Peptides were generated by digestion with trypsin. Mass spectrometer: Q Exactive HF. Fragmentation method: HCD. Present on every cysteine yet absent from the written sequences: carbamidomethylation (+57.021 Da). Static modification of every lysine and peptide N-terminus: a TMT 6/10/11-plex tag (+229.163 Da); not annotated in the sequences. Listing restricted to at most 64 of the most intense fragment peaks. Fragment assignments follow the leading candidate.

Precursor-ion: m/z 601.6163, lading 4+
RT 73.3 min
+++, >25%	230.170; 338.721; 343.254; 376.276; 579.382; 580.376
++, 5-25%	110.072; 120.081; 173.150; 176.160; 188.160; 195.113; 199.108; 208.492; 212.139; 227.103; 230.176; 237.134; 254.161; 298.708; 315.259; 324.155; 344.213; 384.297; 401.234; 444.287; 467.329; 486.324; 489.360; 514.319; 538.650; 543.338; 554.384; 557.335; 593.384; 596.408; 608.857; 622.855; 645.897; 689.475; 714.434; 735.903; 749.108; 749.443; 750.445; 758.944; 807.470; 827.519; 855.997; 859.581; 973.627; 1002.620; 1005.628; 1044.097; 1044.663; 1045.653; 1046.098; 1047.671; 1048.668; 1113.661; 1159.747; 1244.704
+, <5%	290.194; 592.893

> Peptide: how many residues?
15 residues in total.

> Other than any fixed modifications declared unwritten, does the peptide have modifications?
No.

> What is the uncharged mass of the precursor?
2402.436 Da, obtained as 4 × (m/z − 1.00728).

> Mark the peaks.
376.276 [y1]; 467.329 [y4²⁺]; 1159.747 [y6]; 580.376 [y6²⁺]; 645.897 [y7²⁺]; 758.944 [y9²⁺]; 807.470 [y10²⁺]; 538.650 [y10³⁺]; 855.997 [y11²⁺]; 343.254 [b1]; 596.408 [b3]; 298.708 [b3²⁺]; 444.287 [b6²⁺]; 1113.661 [b8]; 557.335 [b8²⁺]; 1244.704 [b9]; 622.855 [b9²⁺]; 735.903 [b11²⁺]; 579.382 [b3-NH3]; 290.194 [b3-NH3²⁺]; 338.721 [b4-NH3²⁺]; 315.259 [a1]; 195.113 [internal-PP]; 199.108 [internal-PE-CO]; 227.103 [internal-PE]; 254.161 [internal-PR]; 324.155 [internal-PPE]; 230.170 [whole tag]

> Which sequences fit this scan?
LPRPPPPEMPESLKK
ID confidence: 98%

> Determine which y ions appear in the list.
y1, y4, y6, y7, y9, y10 and y11.

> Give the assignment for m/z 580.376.
That's y6²⁺ at m/z 580.376, in other words the last 6 residues (PESLKK), charge 2+.

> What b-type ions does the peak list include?
b1, b3, b6, b8, b9 and b11.

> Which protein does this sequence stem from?
Solute carrier family 25 member 3 (SLC25A3, Q00325), residues 342 to 356.